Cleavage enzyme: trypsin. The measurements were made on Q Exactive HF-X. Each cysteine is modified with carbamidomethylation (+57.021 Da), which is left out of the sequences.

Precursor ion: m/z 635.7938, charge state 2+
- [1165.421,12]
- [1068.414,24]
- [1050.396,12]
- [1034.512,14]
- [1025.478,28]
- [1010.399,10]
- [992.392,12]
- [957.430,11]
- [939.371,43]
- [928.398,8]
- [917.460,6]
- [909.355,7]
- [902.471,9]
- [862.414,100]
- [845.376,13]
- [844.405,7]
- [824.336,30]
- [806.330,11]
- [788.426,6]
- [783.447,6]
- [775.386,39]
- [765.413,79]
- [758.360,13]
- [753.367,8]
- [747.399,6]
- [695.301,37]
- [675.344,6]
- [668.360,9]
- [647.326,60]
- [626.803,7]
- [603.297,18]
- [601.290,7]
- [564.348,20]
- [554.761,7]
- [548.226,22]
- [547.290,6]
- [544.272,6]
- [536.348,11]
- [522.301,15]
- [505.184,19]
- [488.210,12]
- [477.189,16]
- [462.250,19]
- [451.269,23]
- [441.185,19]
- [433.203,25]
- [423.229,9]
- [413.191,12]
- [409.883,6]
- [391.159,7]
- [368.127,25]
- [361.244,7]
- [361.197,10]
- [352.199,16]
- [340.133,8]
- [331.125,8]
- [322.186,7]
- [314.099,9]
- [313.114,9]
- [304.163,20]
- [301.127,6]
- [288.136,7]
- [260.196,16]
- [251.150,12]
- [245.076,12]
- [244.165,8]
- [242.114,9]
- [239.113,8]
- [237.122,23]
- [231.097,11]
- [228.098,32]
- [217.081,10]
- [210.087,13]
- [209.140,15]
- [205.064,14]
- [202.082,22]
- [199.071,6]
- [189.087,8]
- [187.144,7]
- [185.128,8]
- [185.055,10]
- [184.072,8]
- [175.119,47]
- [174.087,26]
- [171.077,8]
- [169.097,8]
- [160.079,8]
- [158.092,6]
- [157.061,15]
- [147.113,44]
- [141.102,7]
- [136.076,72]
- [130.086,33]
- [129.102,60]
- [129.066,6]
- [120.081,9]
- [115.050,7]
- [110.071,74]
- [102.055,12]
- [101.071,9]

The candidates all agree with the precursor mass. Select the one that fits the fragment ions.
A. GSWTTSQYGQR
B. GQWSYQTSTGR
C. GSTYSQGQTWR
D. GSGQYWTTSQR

Answer: C
b and y ion matches: 1 for A, 1 for B, 7 for C and 2 for D.

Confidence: 99%
Marked peaks: Q immonium = 101.07, Y immonium = 136.08, y1-NH3 = 158.09, y1 = 175.12, b3-H2O = 228.10, y2 = 361.20, b4-H2O = 391.16, y3 = 462.25, y9-H2O 2+ = 554.76, y5 = 647.33, y6-NH3 = 758.36, y6 = 775.39, y7-H2O = 844.41, y7 = 862.41, y8 = 1025.48